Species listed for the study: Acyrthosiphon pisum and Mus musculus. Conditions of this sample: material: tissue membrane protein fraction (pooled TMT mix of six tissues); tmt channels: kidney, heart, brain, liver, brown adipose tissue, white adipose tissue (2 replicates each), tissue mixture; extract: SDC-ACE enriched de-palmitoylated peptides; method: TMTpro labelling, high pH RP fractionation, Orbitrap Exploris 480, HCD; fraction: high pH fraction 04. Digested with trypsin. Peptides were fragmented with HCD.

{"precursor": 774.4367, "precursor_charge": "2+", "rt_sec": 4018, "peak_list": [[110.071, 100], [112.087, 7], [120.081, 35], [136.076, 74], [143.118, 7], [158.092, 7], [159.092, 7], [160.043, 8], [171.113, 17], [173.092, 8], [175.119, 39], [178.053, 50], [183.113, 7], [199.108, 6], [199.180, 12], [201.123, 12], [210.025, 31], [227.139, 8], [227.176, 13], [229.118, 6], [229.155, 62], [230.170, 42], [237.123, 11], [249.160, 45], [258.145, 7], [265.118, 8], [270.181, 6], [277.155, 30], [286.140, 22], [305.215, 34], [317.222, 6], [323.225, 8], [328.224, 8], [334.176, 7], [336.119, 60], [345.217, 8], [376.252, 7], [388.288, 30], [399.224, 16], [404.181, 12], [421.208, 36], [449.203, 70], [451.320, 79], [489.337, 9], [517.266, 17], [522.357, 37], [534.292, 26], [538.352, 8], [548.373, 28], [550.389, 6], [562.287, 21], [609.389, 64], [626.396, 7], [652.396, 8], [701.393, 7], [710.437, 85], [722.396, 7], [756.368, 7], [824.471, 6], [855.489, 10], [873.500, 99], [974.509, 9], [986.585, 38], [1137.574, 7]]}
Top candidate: IYGDIIYTSAK(+304.21)
Probability: 99%
Formula: C66[13C]7H115N13[15N]2O21
Intensity explained: 58%
Bonds covered: 9 of 10
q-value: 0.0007
Organism: Mus musculus
Observed mass: 1546.859 Da
Stretches of unproven order: I1-Y2
Ions assigned: {"136.076": "imm Y", "199.180": "II-CO internal", "201.123": "DI-CO internal", "227.176": "II internal", "229.118": "DI internal", "237.123": "YT-CO internal", "249.160": "a2", "265.118": "YT internal", "277.155": "b2", "286.140": "GDI internal", "305.215": "intact tag", "334.176": "b3", "336.119": "YGD internal", "399.224": "GDII internal", "421.208": "a4", "449.203": "b4", "451.320": "y1", "522.357": "y2", "534.292": "a5", "562.287": "b5", "609.389": "y3", "710.437": "y4", "855.489": "y5-H2O", "873.500": "y5", "986.585": "y6"}